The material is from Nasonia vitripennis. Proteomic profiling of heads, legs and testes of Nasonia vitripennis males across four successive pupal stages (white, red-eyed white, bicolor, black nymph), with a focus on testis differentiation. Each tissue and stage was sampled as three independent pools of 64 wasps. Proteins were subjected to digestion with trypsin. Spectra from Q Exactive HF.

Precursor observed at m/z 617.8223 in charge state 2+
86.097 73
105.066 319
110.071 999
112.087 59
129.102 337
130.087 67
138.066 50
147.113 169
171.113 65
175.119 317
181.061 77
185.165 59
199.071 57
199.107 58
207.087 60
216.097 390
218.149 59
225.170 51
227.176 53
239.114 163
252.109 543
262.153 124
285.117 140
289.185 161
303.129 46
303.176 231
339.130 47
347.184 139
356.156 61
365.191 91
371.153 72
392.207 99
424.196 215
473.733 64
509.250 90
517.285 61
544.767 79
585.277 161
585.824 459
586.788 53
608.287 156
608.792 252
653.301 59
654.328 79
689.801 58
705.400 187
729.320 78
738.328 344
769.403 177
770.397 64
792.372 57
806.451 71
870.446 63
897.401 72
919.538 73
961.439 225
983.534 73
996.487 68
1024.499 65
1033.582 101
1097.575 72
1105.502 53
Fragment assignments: 110.071 (imm(H)) | 252.109 (b2) | 585.824 (prec-64^2) | 129.102 (y1-18) | 424.196 (b7^2) | 705.400 (y7-64) | 769.403 (y7) | 147.113 (y1) | 289.185 (y3) | 347.184 (b3-18) | 1033.582 (y10-64) | 365.191 (b3) | 509.250 (b9^2) | 544.767 (b10^2) | 983.534 (y9) | 919.538 (y9-64) | 86.097 (imm(L/I)) | 1097.575 (y10) | 806.451 (y8-64) | 130.087 (y1-17) | 473.733 (b8^2) | 870.446 (y8) | 218.149 (y2)
Top hit: HNITPM(ox)HVAAK (99%)
Molecular formula: C53H87N17O15S; Error: +1.0 ppm; Matched intensity: 49%; Precursor neutral mass: 1233.630 Da; Residues the ladder does not order: P5-H7